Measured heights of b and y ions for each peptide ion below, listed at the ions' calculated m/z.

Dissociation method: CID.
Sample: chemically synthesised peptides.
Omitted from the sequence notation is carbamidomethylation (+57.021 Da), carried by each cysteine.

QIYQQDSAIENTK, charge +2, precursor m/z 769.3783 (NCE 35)
```text
242.150 (636) (b2)
248.160 (769) (y2)
338.187 (454) (y6^2)
362.203 (2883) (y3)
405.213 (1225) (b3)
439.217 (179) (y8^2)
491.246 (9999) (y4)
503.246 (550) (y9^2)
533.272 (1827) (b4)
567.275 (2693) (y10^2)
604.330 (5639) (y5)
648.807 (7680) (y11^2)
661.330 (1340) (b5)
675.367 (2563) (y6)
705.349 (5239) (y12^2)
762.399 (4794) (y7)
776.357 (104) (b6)
863.389 (665) (b7)
877.426 (8300) (y8)
934.427 (897) (b8)
1005.485 (9228) (y9)
1047.510 (3073) (b9)
1133.543 (2834) (y10)
1176.553 (1121) (b10)
1290.596 (731) (b11)
1296.607 (7851) (y11)
1391.644 (871) (b12)
1409.691 (198) (y12)
```

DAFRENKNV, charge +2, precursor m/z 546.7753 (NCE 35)
```text
187.071 (335) (b2)
232.129 (1388) (y2)
302.158 (105) (y5^2)
310.145 (25) (b5^2)
334.140 (195) (b3)
360.224 (456) (y3)
367.167 (57) (b6^2)
380.209 (51) (y6^2)
431.214 (1533) (b7^2)
453.743 (7074) (y7^2)
474.267 (612) (y4)
488.236 (9999) (b8^2)
489.262 (8110) (y8^2)
490.241 (633) (b4)
603.310 (139) (y5)
619.283 (1048) (b5)
733.326 (1138) (b6)
759.411 (246) (y6)
861.421 (5190) (b7)
906.479 (292) (y7)
975.464 (27) (b8)
977.516 (37) (y8)
```

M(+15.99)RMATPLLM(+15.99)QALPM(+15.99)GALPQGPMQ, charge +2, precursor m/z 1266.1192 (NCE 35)
```text
375.170 (100) (y3)
432.191 (432) (y4)
435.184 (36) (b3)
506.221 (118) (b4)
560.250 (103) (y5)
607.269 (1152) (b5)
657.302 (6928) (y6)
695.356 (13) (b12^2)
704.322 (133) (b6)
770.387 (1172) (y7)
817.400 (580) (b14^2)
817.406 (580) (b7)
841.424 (96) (y8)
845.911 (82) (b15^2)
881.430 (112) (b16^2)
898.445 (220) (y9)
930.490 (771) (b8)
937.972 (251) (b17^2)
986.498 (167) (b18^2)
1045.480 (199) (y10)
1050.527 (831) (b19^2)
1077.525 (753) (b9)
1079.038 (1919) (b20^2)
1127.564 (745) (b21^2)
1142.533 (9931) (y11)
1193.085 (2065) (b22^2)
1205.584 (582) (b10)
1255.617 (482) (y12)
1276.621 (483) (b11)
1326.654 (954) (y13)
1389.705 (9999) (b12)
1454.713 (352) (y14)
1486.758 (186) (b13)
1601.748 (395) (y15)
1633.793 (614) (b14)
1690.815 (168) (b15)
1714.833 (441) (y16)
1761.852 (1201) (b16)
1827.917 (41) (y17)
1874.936 (6948) (b17)
1924.969 (998) (y18)
1971.989 (172) (b18)
```

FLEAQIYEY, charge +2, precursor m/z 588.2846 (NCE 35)
```text
182.081 (4545) (y1)
261.160 (1234) (b2)
311.124 (2175) (y2)
390.202 (2453) (b3)
461.239 (2746) (b4)
474.187 (9354) (y3)
589.298 (72) (b5)
702.382 (7737) (b6)
715.330 (948) (y5)
786.367 (695) (y6)
865.445 (9999) (b7)
915.409 (581) (y7)
994.488 (9014) (b8)
1028.494 (166) (y8)
```

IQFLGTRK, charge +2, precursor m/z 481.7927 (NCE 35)
```text
147.113 (53) (y1)
231.145 (14) (y4^2)
242.150 (3247) (b2)
287.687 (13) (y5^2)
303.214 (106) (y2)
361.221 (752) (y6^2)
389.218 (1929) (b3)
404.262 (242) (y3)
408.740 (129) (b7^2)
425.251 (2003) (y7^2)
461.283 (2741) (y4)
502.302 (192) (b4)
559.324 (46) (b5)
574.367 (2571) (y5)
660.372 (17) (b6)
721.436 (9999) (y6)
816.473 (409) (b7)
849.494 (244) (y7)
```

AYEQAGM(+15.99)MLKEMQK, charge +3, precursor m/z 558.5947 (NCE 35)
```text
235.108 (1080) (b2)
268.131 (15) (y4^2)
275.171 (50) (y2)
332.178 (118) (y5^2)
364.150 (217) (b3)
388.720 (66) (y6^2)
406.212 (123) (y3)
454.241 (200) (y7^2)
492.209 (232) (b4)
535.254 (1074) (y4)
563.246 (67) (b5)
570.265 (74) (b10^2)
591.788 (1037) (y10^2)
620.267 (155) (b6)
634.786 (38) (b11^2)
655.817 (2788) (y11^2)
663.349 (145) (y5)
700.306 (69) (b12^2)
720.338 (9999) (y12^2)
767.303 (102) (b7)
776.433 (56) (y6)
801.870 (550) (y13^2)
898.343 (27) (b8)
907.474 (59) (y7)
1011.427 (45) (b9)
1111.531 (4) (y9)
1139.522 (12) (b10)
1182.568 (18) (y10)
1399.605 (5) (b12)
```

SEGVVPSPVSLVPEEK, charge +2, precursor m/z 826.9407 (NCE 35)
```text
274.103 (280) (b3)
276.155 (125) (y2)
373.172 (670) (b4)
405.198 (34) (y3)
472.240 (1459) (b5)
499.282 (54) (y9^2)
502.251 (2693) (y4)
569.293 (67) (b6)
591.324 (558) (y11^2)
601.319 (368) (y5)
640.858 (1053) (y12^2)
656.325 (157) (b7)
690.393 (37) (y13^2)
714.403 (90) (y6)
718.903 (197) (y14^2)
753.378 (76) (b8)
783.425 (69) (y15^2)
801.435 (391) (y7)
852.446 (180) (b9)
900.504 (24) (y8)
939.478 (49) (b10)
997.556 (441) (y9)
1052.562 (307) (b11)
1084.589 (200) (y10)
1151.631 (2556) (b12)
1181.641 (9999) (y11)
1248.683 (36) (b13)
1280.710 (1460) (y12)
1377.726 (101) (b14)
1379.778 (20) (y13)
1436.800 (37) (y14)
1506.769 (112) (b15)
```

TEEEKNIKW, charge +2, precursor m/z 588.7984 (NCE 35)
```text
205.097 (1949) (y1)
231.098 (2998) (b2)
309.142 (6) (b5^2)
333.192 (2258) (y2)
344.711 (92) (y5^2)
360.140 (995) (b3)
366.164 (15) (b6^2)
409.232 (236) (y6^2)
422.706 (63) (b7^2)
446.276 (393) (y3)
473.753 (2290) (y7^2)
486.753 (2639) (b8^2)
489.183 (1261) (b4)
538.275 (1102) (y8^2)
560.319 (1310) (y4)
617.278 (608) (b5)
688.414 (1709) (y5)
731.321 (1119) (b6)
817.457 (2322) (y6)
844.405 (9999) (b7)
946.499 (3623) (y7)
972.500 (4907) (b8)
1075.542 (44) (y8)
```

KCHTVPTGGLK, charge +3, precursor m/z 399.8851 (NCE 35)
```text
145.070 (3) (b2^2)
147.113 (97) (y1)
159.113 (11) (y3^2)
213.600 (64) (b3^2)
238.147 (11) (y5^2)
260.197 (21) (y2)
264.123 (558) (b4^2)
286.674 (5893) (y6^2)
289.133 (30) (b2)
313.658 (7773) (b5^2)
317.218 (67) (y3)
336.208 (130) (y7^2)
362.184 (230) (b6^2)
374.240 (315) (y4)
386.732 (56) (y8^2)
412.708 (36) (b7^2)
426.192 (446) (b3)
441.219 (45) (b8^2)
455.261 (48) (y9^2)
469.729 (47) (b9^2)
475.287 (391) (y5)
526.271 (501) (b10^2)
527.240 (738) (b4)
535.277 (410) (y10^2)
572.340 (9999) (y6)
626.308 (1795) (b5)
671.409 (106) (y7)
723.361 (13) (b6)
772.456 (13) (y8)
938.451 (9) (b9)
```

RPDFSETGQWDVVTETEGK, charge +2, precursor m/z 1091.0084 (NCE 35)
```text
333.177 (233) (y3)
369.188 (1777) (b3)
434.225 (2026) (y4)
489.243 (43) (y9^2)
509.733 (77) (b9^2)
516.257 (475) (b4)
563.267 (1333) (y5)
582.283 (38) (y10^2)
602.773 (263) (b10^2)
603.289 (378) (b5)
646.312 (662) (y11^2)
660.286 (791) (b11^2)
664.315 (5317) (y6)
674.823 (113) (y12^2)
709.820 (1404) (b12^2)
725.346 (142) (y13^2)
732.331 (2013) (b6)
759.355 (768) (b13^2)
763.383 (3486) (y7)
809.878 (382) (b14^2)
833.379 (1158) (b7)
833.384 (1158) (y15^2)
862.452 (6327) (y8)
874.400 (519) (b15^2)
890.400 (702) (b8)
906.918 (272) (y16^2)
964.431 (38) (y17^2)
977.479 (2110) (y9)
1012.958 (94) (y18^2)
1018.459 (4013) (b9)
1163.558 (1655) (y10)
1204.538 (2230) (b10)
1291.616 (213) (y11)
1319.565 (9999) (b11)
1348.638 (823) (y12)
1418.634 (6074) (b12)
1449.686 (2047) (y13)
1517.702 (9037) (b13)
1578.728 (305) (y14)
1618.750 (1846) (b14)
1665.760 (589) (y15)
1747.792 (3672) (b15)
1812.829 (3986) (y16)
1848.840 (1054) (b16)
1927.856 (3130) (y17)
1977.882 (2320) (b17)
```

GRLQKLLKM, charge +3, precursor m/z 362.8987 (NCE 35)
```text
139.580 (35) (y2^2)
150.058 (1640) (y1)
164.111 (28) (b3^2)
196.122 (25) (y3^2)
214.130 (348) (b2)
228.140 (233) (b4^2)
252.664 (1297) (y4^2)
278.153 (947) (y2)
292.187 (427) (b5^2)
316.712 (618) (y5^2)
327.214 (1097) (b3)
348.729 (4126) (b6^2)
380.741 (251) (y6^2)
391.237 (2527) (y3)
405.271 (1161) (b7^2)
437.283 (370) (y7^2)
455.272 (2165) (b4)
469.319 (9999) (b8^2)
504.321 (2153) (y4)
515.334 (9823) (y8^2)
583.367 (1434) (b5)
632.416 (345) (y5)
696.452 (279) (b6)
809.536 (802) (b7)
```